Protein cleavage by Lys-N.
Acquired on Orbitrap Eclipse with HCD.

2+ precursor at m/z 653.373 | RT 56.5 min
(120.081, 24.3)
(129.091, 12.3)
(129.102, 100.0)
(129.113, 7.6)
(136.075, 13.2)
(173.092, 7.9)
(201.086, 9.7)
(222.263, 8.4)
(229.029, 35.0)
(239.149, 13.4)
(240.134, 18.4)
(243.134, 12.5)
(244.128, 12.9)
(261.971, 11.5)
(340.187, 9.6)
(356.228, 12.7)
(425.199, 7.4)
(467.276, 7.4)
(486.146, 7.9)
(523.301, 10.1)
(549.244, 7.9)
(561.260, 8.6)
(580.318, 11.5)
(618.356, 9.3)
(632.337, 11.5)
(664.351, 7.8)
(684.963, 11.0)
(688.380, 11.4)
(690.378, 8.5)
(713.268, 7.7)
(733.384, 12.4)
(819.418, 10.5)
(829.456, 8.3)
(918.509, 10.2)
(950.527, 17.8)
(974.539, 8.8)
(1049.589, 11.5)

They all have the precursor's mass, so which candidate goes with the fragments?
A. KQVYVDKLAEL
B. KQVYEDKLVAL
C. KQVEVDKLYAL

Answer: A

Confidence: 99%
Interpreted peaks:
imm(Y)	136.075
b2-H2O	239.149
b2-NH3	240.134
y2-H2O	243.134
b3	356.228
b9(2+)	523.301
y10-H2O(2+)	580.318
b5	618.356
y6	688.380
b6	733.384
y8	950.527
y9	1049.589